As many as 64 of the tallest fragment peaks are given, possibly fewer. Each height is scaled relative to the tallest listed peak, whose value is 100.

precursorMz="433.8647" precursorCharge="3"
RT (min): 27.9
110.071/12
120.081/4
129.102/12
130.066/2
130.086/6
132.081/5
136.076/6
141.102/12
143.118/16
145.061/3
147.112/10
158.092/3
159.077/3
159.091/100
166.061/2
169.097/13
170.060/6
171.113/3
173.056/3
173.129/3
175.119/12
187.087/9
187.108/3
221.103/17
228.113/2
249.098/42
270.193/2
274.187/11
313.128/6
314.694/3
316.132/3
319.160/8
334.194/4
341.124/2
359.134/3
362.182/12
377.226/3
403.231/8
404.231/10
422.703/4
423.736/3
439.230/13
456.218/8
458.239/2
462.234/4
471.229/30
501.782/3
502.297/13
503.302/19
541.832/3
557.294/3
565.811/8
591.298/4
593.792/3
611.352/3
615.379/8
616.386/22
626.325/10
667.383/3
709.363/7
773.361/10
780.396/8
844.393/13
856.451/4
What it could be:
* DGWPAM(+15.99)GIHGDK (prob. 99%)
Modified residues: oxidation on M6
Precursor mass error: +0.7 ppm
Cleavages seen: 8 of 11
Order not shown by the fragments: D1-G2, G7-I8, G10-D11
Peak annotations:
ion	m/z
H immonium	110.071
y1-H2O	129.102
y1-NH3	130.086
a2	145.061
y1	147.112
W immonium	159.091
b2	173.056
internal PAM(+15.99)	316.132
y3	319.160
b3-H2O	341.124
b3	359.134
y8²⁺	422.703
y9-CH4SO²⁺	439.230
y4	456.218
y9²⁺	471.229
y6	626.325
y7-CH4SO	709.363
y7	773.361
y8-CH4SO	780.396
y8	844.393

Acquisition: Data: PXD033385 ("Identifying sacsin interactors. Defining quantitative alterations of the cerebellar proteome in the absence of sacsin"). Species in the dataset: Homo sapiens and Mus musculus. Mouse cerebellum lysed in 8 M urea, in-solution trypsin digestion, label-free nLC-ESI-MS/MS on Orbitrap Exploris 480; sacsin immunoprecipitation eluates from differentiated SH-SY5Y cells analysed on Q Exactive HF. The sample: strain: C57BL/6; material: cerebellum; genotype: Sacs knockout; extract: whole tissue lysate (8 M urea); method: Orbitrap Exploris 480. The sample was digested using trypsin. The data were collected using HCD fragmentation.